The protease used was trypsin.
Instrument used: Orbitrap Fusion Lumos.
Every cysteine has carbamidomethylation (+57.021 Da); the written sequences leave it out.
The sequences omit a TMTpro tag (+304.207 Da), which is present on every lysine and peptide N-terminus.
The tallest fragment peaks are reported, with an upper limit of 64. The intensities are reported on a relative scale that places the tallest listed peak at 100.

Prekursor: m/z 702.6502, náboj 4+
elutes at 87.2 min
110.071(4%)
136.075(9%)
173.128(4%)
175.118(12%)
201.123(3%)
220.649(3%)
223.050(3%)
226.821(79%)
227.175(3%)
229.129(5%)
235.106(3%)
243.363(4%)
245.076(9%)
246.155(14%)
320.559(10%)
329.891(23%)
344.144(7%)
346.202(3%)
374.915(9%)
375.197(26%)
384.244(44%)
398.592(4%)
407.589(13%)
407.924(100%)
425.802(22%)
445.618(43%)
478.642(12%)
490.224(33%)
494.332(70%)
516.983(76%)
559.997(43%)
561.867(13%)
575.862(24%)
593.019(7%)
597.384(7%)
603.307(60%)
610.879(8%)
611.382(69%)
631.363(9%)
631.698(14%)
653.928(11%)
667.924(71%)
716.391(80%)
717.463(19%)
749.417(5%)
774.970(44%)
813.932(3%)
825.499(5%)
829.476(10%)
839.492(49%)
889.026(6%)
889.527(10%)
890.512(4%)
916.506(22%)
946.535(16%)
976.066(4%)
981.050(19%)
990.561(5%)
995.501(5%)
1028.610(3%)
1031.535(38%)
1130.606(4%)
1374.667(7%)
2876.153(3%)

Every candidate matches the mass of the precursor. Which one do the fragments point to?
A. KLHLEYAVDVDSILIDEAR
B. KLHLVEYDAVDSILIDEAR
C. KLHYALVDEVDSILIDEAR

Option C: KLHYALVDEVDSILIDEAR. In terms of matched b and y ions, the counts are 19 for A, 19 for B and 30 for C.

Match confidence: high
Peaks accounted for:
* 110.071 = imm H
* 136.075 = imm Y
* 173.128 = internal SI-CO
* 175.118 = y1
* 201.123 = internal SI
* 227.175 = internal IL
* 229.129 = y2-NH3
* 235.106 = internal YA
* 245.076 = internal DE
* 246.155 = y2
* 329.891 = b3 3+
* 344.144 = internal VDE
* 375.197 = y3
* 384.244 = b4 3+
* 407.924 = b5 3+
* 425.802 = b2 2+
* 445.618 = b6 3+
* 478.642 = b7 3+
* 490.224 = y4
* 494.332 = b3 2+
* 516.983 = b8 3+
* 559.997 = b9 3+
* 575.862 = b4 2+
* 593.019 = b10 3+
* 603.307 = y5
* 611.382 = b5 2+
* 631.363 = b11 3+
* 631.698 = b11 3+ M+1
* 667.924 = b6 2+
* 716.391 = y6
* 717.463 = b7 2+
* 774.970 = b8 2+
* 829.476 = y7
* 839.492 = b9 2+
* 889.026 = b10 2+
* 889.527 = b10 2+ M+1
* 916.506 = y8
* 946.535 = b11 2+
* 981.050 = b12-H2O 2+
* 1031.535 = y9
* 1130.606 = y10
* 1374.667 = y12